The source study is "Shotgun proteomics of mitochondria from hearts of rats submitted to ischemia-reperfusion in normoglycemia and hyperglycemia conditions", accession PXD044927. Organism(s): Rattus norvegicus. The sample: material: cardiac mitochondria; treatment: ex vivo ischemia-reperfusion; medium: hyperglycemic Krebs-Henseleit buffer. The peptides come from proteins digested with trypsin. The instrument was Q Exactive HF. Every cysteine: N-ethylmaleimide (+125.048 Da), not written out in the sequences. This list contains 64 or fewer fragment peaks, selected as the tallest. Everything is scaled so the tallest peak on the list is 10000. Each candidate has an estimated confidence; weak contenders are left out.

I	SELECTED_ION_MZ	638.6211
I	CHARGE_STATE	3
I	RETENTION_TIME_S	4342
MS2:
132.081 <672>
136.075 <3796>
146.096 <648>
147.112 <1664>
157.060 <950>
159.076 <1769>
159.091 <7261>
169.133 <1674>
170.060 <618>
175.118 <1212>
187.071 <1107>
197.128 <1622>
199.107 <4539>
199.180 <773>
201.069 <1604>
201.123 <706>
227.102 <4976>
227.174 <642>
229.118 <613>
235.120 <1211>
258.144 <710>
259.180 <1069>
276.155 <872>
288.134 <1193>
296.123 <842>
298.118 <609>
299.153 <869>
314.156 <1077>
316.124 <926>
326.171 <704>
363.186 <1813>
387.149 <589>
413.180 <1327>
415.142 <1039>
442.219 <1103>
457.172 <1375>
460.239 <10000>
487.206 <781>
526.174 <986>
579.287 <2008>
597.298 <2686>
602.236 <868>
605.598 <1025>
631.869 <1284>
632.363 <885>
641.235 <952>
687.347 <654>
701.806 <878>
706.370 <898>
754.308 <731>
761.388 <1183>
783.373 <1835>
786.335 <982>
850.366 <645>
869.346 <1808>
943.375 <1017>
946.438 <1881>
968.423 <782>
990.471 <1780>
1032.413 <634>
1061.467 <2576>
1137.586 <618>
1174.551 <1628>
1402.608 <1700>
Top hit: VPEWCLDYWHPSEK - 99%
PTMs: only the fixed ones | Molecular formula: C90H120N20O25S | Theoretical neutral mass: 1912.8454 Da | Precursor mass error: -2.1 ppm | Matched intensity: 72% | Bonds covered: 13 of 13 | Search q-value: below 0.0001 | Source protein: NADH dehydrogenase [ubiquinone] 1 beta subcomplex subunit 9 (Ndufb9, B5DER0) | Position in protein: 99-112 | Taxon: Rattus norvegicus | Observed mass: 1912.841 Da
Annotation:
136.075  imm. Y
147.112  y1
159.091  imm. W
169.133  a2
197.128  b2
199.107  int PE-28
201.123  int LD-28
227.102  int PE
229.118  int LD
235.120  int HP
258.144  y2-18
276.155  y2
299.153  y5(2+)
326.171  b3
363.186  y3
387.149  int WC-28
413.180  int PEW
415.142  int WC
457.172  int CLD
460.239  y4
487.206  int YWH
579.287  y5-18
597.298  y5
602.236  int DYWH
605.598  y13(3+)
641.235  int PEWC
701.806  y10(2+)
783.373  y6
786.335  y11-17(2+)
850.366  y12-18(2+)
869.346  int PEWCLD
946.438  y7
968.423  b7
1061.467  y8
1174.551  y9
1402.608  y10